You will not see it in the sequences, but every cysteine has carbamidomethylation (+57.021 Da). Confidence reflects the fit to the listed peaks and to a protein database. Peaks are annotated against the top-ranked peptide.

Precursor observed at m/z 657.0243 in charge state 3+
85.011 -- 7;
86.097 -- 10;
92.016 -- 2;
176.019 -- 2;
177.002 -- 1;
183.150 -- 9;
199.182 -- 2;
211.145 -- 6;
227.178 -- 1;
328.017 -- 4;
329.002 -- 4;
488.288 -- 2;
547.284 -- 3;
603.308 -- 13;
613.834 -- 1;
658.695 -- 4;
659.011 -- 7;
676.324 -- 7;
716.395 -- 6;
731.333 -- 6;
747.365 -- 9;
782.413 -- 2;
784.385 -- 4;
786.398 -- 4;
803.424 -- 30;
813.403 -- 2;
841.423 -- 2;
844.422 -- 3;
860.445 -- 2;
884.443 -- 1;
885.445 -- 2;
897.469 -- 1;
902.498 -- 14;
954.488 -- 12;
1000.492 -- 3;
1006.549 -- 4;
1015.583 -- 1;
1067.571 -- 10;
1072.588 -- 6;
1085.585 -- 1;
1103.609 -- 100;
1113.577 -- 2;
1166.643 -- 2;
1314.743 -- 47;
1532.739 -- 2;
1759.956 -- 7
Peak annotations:
y4 488.288
y5 603.308
y6 716.395
y7 803.424
y8 902.498
y9 1015.583
y10 1072.588
b2 227.178
b8 784.385
b9 897.469
b10 954.488
b11 1067.571
b12 1166.643
y7-NH3 786.398
a2 199.182
imm(L/I) 86.097
Interpretation: LIGADGEQIGIVSIDEALR - 0.99
Theoretical neutral mass: 1968.0528 Da | Matched intensity: 32% | Bond coverage: 9 of 18 | Protein's organism: Pseudomonas fluorescens | Residues the ladder does not order: G3-Q8, E16-R19

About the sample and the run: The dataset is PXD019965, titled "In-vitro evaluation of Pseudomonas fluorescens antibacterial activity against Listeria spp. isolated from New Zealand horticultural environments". Derived from Pseudomonas fluorescens. Digestion enzyme: trypsin. Analysis was carried out on TripleTOF 6600.